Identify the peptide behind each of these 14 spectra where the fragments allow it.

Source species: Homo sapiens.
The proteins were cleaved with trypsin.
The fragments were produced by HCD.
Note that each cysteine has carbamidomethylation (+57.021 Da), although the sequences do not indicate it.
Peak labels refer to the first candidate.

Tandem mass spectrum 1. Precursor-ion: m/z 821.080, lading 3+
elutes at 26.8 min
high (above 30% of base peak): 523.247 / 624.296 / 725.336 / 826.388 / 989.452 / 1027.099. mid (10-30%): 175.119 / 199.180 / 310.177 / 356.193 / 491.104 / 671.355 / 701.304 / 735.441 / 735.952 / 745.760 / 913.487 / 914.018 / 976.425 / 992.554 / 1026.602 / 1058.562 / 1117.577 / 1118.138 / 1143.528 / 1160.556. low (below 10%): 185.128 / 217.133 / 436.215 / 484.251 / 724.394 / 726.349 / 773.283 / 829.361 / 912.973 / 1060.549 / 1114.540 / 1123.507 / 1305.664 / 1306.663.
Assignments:
- y9, 989.452
- y8, 826.388
- y7, 725.336
- y6, 624.296
- y5, 523.247
- y10-NH3, 1143.528
- y1, 175.119
- y10, 1160.556
- b5, 356.193
- y4, 436.215
- b9-H2O, 724.394
- b2, 185.128
Peptide candidates:
1) AIGGGLSSVGGGSSTIK[+43.0058]YTTTSSSSR (good, 90%)
Molecular formula: C100H169N31O41 | Theoretical neutral mass: 2460.2092 Da | Neutral mass: 2460.218 Da | Residues whose order the peaks leave open: A1-I2, L6-I16

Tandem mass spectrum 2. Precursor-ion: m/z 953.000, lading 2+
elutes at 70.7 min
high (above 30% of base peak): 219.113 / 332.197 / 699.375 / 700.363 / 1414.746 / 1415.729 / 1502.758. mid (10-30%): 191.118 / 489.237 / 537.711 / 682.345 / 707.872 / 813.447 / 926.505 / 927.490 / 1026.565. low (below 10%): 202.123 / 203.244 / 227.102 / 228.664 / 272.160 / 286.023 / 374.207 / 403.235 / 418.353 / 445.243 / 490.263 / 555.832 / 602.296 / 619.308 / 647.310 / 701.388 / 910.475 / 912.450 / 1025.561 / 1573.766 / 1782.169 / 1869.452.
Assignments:
- y7, 700.363
- b3, 332.197
- b2, 219.113
- y14, 1502.758
- PEYV internal, 489.237
- y10, 1026.565
- y9, 927.490
- a2, 191.118
- y8, 813.447
- b4, 403.235
- b5, 490.263
- PE internal, 227.102
- LAS internal, 272.160
Peptide candidates:
1) AFLASPEYVNLPIN[+0.9840]GNGK (tentative, 55%)
2) AFLASPEYVNLPINGN[+0.9840]GK (speculative, 30%)
3) AFLASPEYVN[+0.9840]LPINGNGK (speculative, 5%)
4) AFLASPEYVNLPINGNGK selected as M+1 (speculative, 5%)
Neutral mass: 1903.985 Da

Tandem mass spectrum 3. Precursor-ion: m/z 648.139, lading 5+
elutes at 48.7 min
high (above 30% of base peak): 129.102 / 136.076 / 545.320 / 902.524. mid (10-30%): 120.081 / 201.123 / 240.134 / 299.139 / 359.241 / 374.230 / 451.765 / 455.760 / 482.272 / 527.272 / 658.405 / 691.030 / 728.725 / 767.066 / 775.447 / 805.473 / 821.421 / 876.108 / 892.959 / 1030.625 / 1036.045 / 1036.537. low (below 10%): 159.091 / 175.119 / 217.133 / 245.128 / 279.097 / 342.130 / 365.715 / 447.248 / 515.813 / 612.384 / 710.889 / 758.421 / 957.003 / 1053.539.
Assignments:
- y7, 902.524
- b2²⁺, 129.102
- imm(Y), 136.076
- y4, 545.320
- y17³⁺, 691.030
- y19³⁺, 767.066
- IS internal, 201.123
- y5, 658.405
- y14²⁺, 892.959
- y7²⁺, 451.765
- y3, 359.241
- imm(F), 120.081
- b8²⁺, 527.272
- y6, 805.473
- y18³⁺, 728.725
- y20³⁺, 821.421
- y8, 1030.625
- b6, 775.447
- y17²⁺, 1036.045
- PF internal, 245.128
- b5, 612.384
- imm(W), 159.091
- YD internal, 279.097
- y1, 175.119
- b6-NH3, 758.421
- y15²⁺, 957.003
- y8²⁺, 515.813
- PF-CO internal, 217.133
- y11²⁺, 710.889
- b8, 1053.539
Peptide candidates:
1) KKNLQYYDISAKSNYNFEKPFLWLAR (good, 90%)
Molecular formula: C153H226N38O40 | Theoretical neutral mass: 3235.6819 Da | Neutral mass: 3235.659 Da | Residues whose order the peaks leave open: N3-Q5, S10-A11, S13-Y15, N16-E18, L24-A25

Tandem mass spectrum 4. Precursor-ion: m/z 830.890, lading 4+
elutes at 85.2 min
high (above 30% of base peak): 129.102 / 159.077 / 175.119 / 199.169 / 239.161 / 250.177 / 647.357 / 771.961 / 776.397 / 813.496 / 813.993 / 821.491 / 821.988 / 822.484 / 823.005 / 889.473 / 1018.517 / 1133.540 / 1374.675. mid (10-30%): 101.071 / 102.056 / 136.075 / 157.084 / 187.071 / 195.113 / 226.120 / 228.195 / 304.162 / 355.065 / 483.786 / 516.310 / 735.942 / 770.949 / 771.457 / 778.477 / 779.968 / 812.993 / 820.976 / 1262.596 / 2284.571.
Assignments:
- a2, 159.077
- y6, 776.397
- y5, 647.357
- y9, 1133.540
- y1, 175.119
- y7, 889.473
- y8, 1018.517
- b2, 187.071
- imm(Q), 101.071
- y2, 304.162
- imm(E), 102.056
- y10, 1262.596
- y4, 516.310
Peptide candidates:
1) DAGDKDKEQELSEEDKQLQ[+0.9840]DELEMLVER (tentative, 40%)
2) DAGDKDKEQ[+0.9840]ELSEEDKQLQDELEMLVER (speculative, 20%)
3) DAGDKDKEQELSEEDKQ[+0.9840]LQDELEMLVER (speculative, 20%)
4) DAGDKDKEQELSEEDKQLQDELEMLVER selected as M+1 (speculative, 10%)
Neutral mass: 3319.531 Da

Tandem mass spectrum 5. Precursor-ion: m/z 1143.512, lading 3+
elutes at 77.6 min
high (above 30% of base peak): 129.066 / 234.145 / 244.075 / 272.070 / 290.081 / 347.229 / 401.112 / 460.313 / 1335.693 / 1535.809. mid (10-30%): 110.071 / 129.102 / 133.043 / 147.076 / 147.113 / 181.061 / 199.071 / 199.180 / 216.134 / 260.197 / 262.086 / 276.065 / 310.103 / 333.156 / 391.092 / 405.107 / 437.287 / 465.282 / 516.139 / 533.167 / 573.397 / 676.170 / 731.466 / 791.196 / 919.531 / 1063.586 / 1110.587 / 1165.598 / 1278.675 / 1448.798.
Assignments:
- b2-H2O, 272.070
- y2, 234.145
- b2, 290.081
- y3, 347.229
- y4, 460.313
- y15, 1335.693
- b3-H2O, 401.112
- y17, 1535.809
- b4-H2O, 516.139
- y7, 731.466
- N[+0.9840]C internal, 276.065
- y1, 147.113
- imm(H), 110.071
- y1-H2O, 129.102
- b5-H2O, 676.170
- CEN[+0.9840] internal, 405.107
- y5, 573.397
- b6-H2O, 791.196
- a2, 262.086
- N[+0.9840]CD internal, 391.092
- y11, 1063.586
- QGF internal, 333.156
- imm(C(cam)), 133.043
- y14, 1278.675
- y2-H2O, 216.134
- y24-NH3²⁺, 1165.598
- y9, 919.531
Peptide candidates:
1) ECEN[+0.9840]CDCLQGFQLTHSLGGGTGSGMGTLLISK (fair, 65%)
2) ECENCDCLQGFQ[+0.9840]LTHSLGGGTGSGMGTLLISK (speculative, 20%)
3) another sequence or form (speculative, 15%)
Neutral mass: 3427.514 Da

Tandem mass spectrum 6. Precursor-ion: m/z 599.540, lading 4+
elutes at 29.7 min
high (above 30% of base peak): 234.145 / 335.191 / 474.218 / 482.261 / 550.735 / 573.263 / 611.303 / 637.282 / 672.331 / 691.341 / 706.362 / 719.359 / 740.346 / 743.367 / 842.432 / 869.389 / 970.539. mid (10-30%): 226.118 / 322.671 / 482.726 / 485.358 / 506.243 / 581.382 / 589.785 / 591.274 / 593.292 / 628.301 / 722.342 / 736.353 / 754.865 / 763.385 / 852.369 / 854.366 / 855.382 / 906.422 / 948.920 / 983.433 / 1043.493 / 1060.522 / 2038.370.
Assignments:
- y6, 740.346
- b8, 842.432
- y5, 611.303
- b6, 672.331
- b5, 573.263
- y4, 482.261
- y3, 335.191
- y7, 869.389
- b7, 743.367
- y2, 234.145
- b9, 970.539
- b13²⁺, 706.362
- b14²⁺, 763.385
- y6-H2O, 722.342
- b14-NH3²⁺, 754.865
- y5-H2O, 593.292
- y7-NH3, 852.369
- y8, 983.433
Peptide candidates:
1) ADRETVAVKPTENNEEEFTSK selected as M+1 (good, 85%)
2) another sequence or form (speculative, 15%)
Molecular formula: C100H160N28O40 | Theoretical neutral mass: 2393.1347 Da | Neutral mass: 2394.131 Da (M+1 peak) | Residues whose order the peaks leave open: A1-T5, P10-N13, S20-K21

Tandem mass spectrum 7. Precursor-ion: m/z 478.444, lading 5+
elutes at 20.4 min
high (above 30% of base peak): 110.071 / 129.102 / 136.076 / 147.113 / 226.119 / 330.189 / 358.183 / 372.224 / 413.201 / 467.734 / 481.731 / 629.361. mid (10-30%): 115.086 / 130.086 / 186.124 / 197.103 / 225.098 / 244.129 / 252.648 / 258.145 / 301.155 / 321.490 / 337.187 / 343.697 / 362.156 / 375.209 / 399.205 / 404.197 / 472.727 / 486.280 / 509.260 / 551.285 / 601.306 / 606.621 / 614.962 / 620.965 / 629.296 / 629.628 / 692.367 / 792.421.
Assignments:
- y3, 372.224
- y1-H2O, 129.102
- imm(H), 110.071
- b9²⁺, 481.731
- b8²⁺, 413.201
- b4, 358.183
- imm(Y), 136.076
- PQ internal, 226.119
- y6, 629.361
- a4, 330.189
- y1, 147.113
- b5, 486.280
- y1-NH3, 130.086
- b8-H2O²⁺, 404.197
- b6²⁺, 301.155
- b6, 601.306
- y7, 792.421
- b9-H2O²⁺, 472.727
- SH internal, 225.098
- SHH internal, 362.156
- y2-NH3, 258.145
- y10²⁺, 551.285
- GK internal, 186.124
- b2-NH3, 197.103
- b9³⁺, 321.490
- KD internal, 244.129
Peptide candidates:
1) RGSGKDSHHPARTAHYGSLPQK selected as M+1 (good, 85%)
2) another sequence or form (speculative, 15%)
Molecular formula: C101H159N37O31 | Theoretical neutral mass: 2386.2003 Da | Neutral mass: 2387.184 Da (M+1 peak) | Residues whose order the peaks leave open: R1-G4, S7-H8, P10-R12, T13-H15, G17-L19, P20-Q21

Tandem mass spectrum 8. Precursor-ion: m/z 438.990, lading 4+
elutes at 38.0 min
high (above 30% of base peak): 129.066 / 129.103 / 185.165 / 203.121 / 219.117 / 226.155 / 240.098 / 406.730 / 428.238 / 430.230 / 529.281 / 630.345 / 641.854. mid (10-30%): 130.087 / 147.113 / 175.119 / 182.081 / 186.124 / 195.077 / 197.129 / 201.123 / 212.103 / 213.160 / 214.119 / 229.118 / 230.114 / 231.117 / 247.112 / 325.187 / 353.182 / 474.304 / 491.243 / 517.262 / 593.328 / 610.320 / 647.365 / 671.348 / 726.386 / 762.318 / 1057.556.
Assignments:
- y1-H2O, 129.103
- y9²⁺, 529.281
- b2-H2O, 240.098
- y11³⁺, 428.238
- y11²⁺, 641.854
- y9, 1057.556
- b9-NH3²⁺, 517.262
- y1, 147.113
- y4, 474.304
- a2, 230.114
- y1-NH3, 130.087
- y10²⁺, 593.328
Peptide candidates:
1) EQIVPKPEEEVAQKK selected as M+1 (fair, 80%)
2) EQ[+0.9840]IVPKPEEEVAQKK (speculative, 10%)
Neutral mass: 1751.931 Da (M+1 peak)

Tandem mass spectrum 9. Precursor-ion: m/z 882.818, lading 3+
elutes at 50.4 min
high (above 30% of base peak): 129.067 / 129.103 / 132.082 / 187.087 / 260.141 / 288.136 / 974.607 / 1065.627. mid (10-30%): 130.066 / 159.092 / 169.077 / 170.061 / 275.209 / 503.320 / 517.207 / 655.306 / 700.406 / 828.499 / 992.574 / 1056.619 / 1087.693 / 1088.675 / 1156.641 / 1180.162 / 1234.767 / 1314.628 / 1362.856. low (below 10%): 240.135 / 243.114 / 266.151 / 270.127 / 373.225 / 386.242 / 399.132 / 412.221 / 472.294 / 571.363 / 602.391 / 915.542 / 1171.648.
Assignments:
- a2, 260.141
- b2, 288.136
- y18²⁺, 1065.627
- y8, 974.607
- y1-H2O, 129.103
- PFKVVE internal, 700.406
- PSVQQD internal, 655.306
- imm(W), 159.092
- y20²⁺, 1180.162
- y10, 1234.767
- y2, 275.209
- y18-H2O²⁺, 1056.619
- y4, 503.320
- b4, 517.207
- y9, 1087.693
- y11, 1362.856
- PFK internal, 373.225
- y5, 602.391
- y20-NH3²⁺, 1171.648
- PSVQ internal, 412.221
- PFKVV internal, 571.363
- y3-H2O, 386.242
- b2-H2O, 270.127
- PFKV internal, 472.294
- y15-NH3²⁺, 915.542
Peptide candidates:
1) TWNDPSVQQDIKFLPFKVVEKK (good, 90%)
Molecular formula: C124H192N30O34 | Theoretical neutral mass: 2645.4217 Da | Neutral mass: 2645.432 Da | Residues whose order the peaks leave open: T1-W2, N3-D4, P5-I11, P15-K17, V19-E20

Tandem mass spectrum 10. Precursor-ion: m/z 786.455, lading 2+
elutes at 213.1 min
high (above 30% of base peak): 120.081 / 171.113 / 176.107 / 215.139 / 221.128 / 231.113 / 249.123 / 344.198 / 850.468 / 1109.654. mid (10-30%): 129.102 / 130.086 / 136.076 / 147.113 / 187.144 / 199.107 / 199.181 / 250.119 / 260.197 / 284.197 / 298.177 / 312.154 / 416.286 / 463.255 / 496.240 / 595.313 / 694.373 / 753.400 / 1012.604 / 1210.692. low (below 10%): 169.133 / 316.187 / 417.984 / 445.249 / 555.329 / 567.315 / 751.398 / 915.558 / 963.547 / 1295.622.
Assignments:
- y11, 1109.654
- imm(F), 120.081
- b2, 249.123
- b2-H2O, 231.113
- TI internal, 215.139
- b3-H2O, 344.198
- TP-CO internal, 171.113
- a2, 221.128
- y10, 1012.604
- y1, 147.113
- TI-CO internal, 187.144
- y1-H2O, 129.102
- PPTAQ[+0.9840] internal, 496.240
- TP internal, 199.107
- y2, 260.197
- b4, 463.255
- y4, 416.286
- y1-NH3, 130.086
- TIT-H2O internal, 298.177
- TIT internal, 316.187
- y9, 915.558
- y11²⁺, 555.329
- b4-H2O, 445.249
Peptide candidates:
1) FTITPPTAQ[+0.9840]VVGVLK (firm, 99%)
Molecular formula: C74H122N16O21 | Theoretical neutral mass: 1570.8970 Da | Neutral mass: 1570.895 Da | Residues whose order the peaks leave open: F1-T2, I3-T4, T7-V11, G12-V13

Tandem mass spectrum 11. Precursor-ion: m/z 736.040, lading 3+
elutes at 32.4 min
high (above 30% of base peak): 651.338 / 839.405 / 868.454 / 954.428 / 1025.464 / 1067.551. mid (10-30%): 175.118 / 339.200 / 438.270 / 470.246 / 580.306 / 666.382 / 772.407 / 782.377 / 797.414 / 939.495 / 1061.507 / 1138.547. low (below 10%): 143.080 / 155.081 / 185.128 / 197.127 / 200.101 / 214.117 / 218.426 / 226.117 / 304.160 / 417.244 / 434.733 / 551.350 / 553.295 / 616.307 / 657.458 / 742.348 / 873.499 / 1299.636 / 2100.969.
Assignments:
- y9, 1025.464
- y8, 954.428
- y7, 839.405
- b10, 1067.551
- b8, 868.454
- y5, 651.338
- y4, 580.306
- y10, 1138.547
- b9, 939.495
- y6, 782.377
- b7, 797.414
- PQLV internal, 438.270
- b3, 339.200
- y1, 175.118
- b6, 666.382
- PQ internal, 226.117
- b5, 551.350
- PQLVD internal, 553.295
- y2, 304.160
- IA internal, 185.128
- AQ internal, 200.101
- y3, 417.244
- AA internal, 143.080
Peptide candidates:
1) LPQLVDMAAQIADGMAYIER selected as M+1 (good, 90%)
Molecular formula: C96H157N25O30S2 | Theoretical neutral mass: 2204.0970 Da | Neutral mass: 2205.098 Da (M+1 peak) | Residues whose order the peaks leave open: L1-Q3, L4-V5

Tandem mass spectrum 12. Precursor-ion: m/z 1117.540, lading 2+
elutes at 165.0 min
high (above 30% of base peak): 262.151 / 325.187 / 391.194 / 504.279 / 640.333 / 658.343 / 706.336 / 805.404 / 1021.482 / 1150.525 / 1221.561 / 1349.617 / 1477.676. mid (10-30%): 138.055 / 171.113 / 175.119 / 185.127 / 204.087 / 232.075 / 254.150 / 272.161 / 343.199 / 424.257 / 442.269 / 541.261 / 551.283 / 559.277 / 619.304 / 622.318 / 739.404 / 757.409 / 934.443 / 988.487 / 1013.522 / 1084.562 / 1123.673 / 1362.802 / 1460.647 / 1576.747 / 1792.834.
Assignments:
- y6, 706.336
- y3, 391.194
- y11, 1221.561
- y9, 1021.482
- y10, 1150.525
- y2, 262.151
- y13, 1477.676
- y7, 805.404
- y4, 504.279
- b7, 658.343
- y12, 1349.617
- b7-H2O, 640.333
- AVTA internal, 343.199
- y14, 1576.747
- y13-NH3, 1460.647
- b2, 171.113
- y5, 619.304
- b8, 757.409
- b5, 442.269
- AVT-H2O internal, 254.150
- b8-H2O, 739.404
- y1, 175.119
- b5-H2O, 424.257
- y8, 934.443
- b10, 1013.522
- y16, 1792.834
- b11, 1084.562
- AVT internal, 272.161
Peptide candidates:
1) VAVTASEVQQAESEVSDIESR (firm, 98%)
Molecular formula: C91H152N26O39 | Theoretical neutral mass: 2233.0710 Da | Neutral mass: 2233.065 Da | Residues whose order the peaks leave open: V1-A2, V3-A5, S6-E7

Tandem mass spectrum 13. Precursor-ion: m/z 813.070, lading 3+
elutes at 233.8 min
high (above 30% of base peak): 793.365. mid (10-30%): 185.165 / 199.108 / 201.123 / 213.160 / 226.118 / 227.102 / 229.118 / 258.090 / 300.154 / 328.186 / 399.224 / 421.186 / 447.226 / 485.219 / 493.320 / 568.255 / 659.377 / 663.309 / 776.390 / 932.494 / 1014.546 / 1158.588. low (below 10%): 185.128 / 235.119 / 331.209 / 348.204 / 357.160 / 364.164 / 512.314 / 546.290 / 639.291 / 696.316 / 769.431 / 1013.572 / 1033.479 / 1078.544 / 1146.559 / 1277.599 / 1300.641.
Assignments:
- y8, 793.365
- LD-CO internal, 201.123
- a2, 185.165
- LDA internal, 300.154
- b2, 213.160
- LD internal, 229.118
- b4, 399.224
- b3, 328.186
- y5, 568.255
- PC internal, 258.090
- PGA internal, 226.118
- b6, 659.377
- y4, 421.186
- DALF internal, 447.226
- PCVQ internal, 485.219
- AL internal, 185.128
- PCV internal, 357.160
- y7, 696.316
- y6, 639.291
- y3, 364.164
- y11, 1078.544
Peptide candidates:
1) VLDALFPCVQGGTTAIPGAFGCGK selected as M+1 (tentative, 55%)
2) VLDALFPCVQ[+0.9840]GGTTAIPGAFGCGK (speculative, 35%)
Neutral mass: 2436.188 Da (M+1 peak)

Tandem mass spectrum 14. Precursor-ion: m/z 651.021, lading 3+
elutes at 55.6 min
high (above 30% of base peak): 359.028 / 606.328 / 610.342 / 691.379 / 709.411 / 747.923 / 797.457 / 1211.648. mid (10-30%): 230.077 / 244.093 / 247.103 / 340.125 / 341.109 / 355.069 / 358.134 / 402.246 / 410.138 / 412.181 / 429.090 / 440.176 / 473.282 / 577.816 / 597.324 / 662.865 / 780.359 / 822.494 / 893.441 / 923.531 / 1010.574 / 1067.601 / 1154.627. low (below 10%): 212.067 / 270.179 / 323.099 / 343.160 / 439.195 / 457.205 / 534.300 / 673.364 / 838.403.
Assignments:
- y14²⁺, 691.379
- y15²⁺, 747.923
- y12²⁺, 606.328
- y5, 610.342
- y6, 709.411
- y12, 1211.648
- y16²⁺, 797.457
- b3, 358.134
- y10, 1067.601
- y4, 473.282
- b3-NH3, 341.109
- b4-NH3, 440.176
- y13²⁺, 662.865
- y11²⁺, 577.816
- y7, 822.494
- N[+0.9840]Q internal, 244.093
- b3-H2O, 340.125
- y11, 1154.627
- b2, 230.077
- y3, 402.246
- y12-H2O²⁺, 597.324
- y9, 1010.574
- y10²⁺, 534.300
- b4, 457.205
- b2-H2O, 212.067
- N[+0.9840]QV internal, 343.160
- VLG internal, 270.179
- b4-H2O, 439.195
Peptide candidates:
1) NN[+0.9840]QVLGIGSGSTIVHAVQR (fair, 70%)
2) N[+0.9840]NQVLGIGSGSTIVHAVQR (speculative, 15%)
3) NNQ[+0.9840]VLGIGSGSTIVHAVQR (speculative, 10%)
Neutral mass: 1950.041 Da